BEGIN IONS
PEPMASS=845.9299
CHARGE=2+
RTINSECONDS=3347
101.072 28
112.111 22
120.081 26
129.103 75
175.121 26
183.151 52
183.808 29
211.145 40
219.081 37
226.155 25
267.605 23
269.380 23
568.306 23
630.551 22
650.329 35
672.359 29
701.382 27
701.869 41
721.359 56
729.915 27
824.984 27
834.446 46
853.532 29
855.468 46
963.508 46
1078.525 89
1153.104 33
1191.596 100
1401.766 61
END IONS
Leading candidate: SMAPIIDELAAEFAGR
ID confidence: very strong, 99%
Modified residues: none | Mass error: +3.3 ppm | Share of listed intensity explained: 56% | Bond coverage: 9 of 15 | Measured neutral mass: 1689.845 Da | Stretches of unproven order: S1-M2, P4-I5, A11-G15
Peak identities: 175.121 -> y(1), 650.329 -> y(6), 721.359 -> y(7), 834.446 -> y(8), 963.508 -> y(9), 1078.525 -> y(10), 1191.596 -> y(11), 1401.766 -> y(13), 701.382 -> y(13)++, 219.081 -> b(2), 183.151 -> internal PI-CO, 211.145 -> internal PI, 120.081 -> imm(F)

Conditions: The sample is from Desulfofundulus sp. TPOSR. The sample: strain: TPOSR (DSM 110707); genome: GCF_011393055.1; material: cells; treatment: lactate (20 mM) as electron donor; time: mid-exponential phase. The protease here was trypsin. Precursors were fragmented using HCD; instrument: Orbitrap Exploris 480.